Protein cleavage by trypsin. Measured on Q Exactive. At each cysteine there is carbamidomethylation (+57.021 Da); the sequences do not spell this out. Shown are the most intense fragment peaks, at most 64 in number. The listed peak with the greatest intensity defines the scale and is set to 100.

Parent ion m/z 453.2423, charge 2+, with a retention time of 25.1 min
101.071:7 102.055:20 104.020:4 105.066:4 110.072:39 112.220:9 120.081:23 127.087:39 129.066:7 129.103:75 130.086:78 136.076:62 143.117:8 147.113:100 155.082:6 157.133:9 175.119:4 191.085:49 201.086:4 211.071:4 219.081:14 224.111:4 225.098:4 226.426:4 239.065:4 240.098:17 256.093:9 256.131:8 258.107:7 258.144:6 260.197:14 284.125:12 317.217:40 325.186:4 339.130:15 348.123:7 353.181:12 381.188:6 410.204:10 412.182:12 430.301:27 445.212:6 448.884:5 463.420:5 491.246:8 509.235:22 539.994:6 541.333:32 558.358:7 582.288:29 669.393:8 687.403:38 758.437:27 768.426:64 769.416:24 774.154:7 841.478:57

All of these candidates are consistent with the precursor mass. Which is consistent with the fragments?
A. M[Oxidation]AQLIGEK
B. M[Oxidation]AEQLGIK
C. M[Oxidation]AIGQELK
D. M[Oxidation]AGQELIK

It's B: M[Oxidation]AEQLGIK. Tally of matched b and y ions: 4 for A, 9 for B, 5 for C and 5 for D.

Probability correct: 99%
Annotated peaks: 147.11 [y1], 130.09 [y1-NH3], 129.10 [y1-H2O], 191.09 [a2], 317.22 [y3], 687.40 [y6], 541.33 [y5-NH3], 582.29 [b6-CH4SO], 430.30 [y4], 758.44 [y7], 102.06 [Imm-E], 260.20 [y2], 219.08 [b2], 412.18 [b4-CH4SO], 284.13 [b3-CH4SO], 669.39 [y6-H2O], 348.12 [b3], 101.07 [Imm-Q], 558.36 [y5], 155.08 [b2-CH4SO]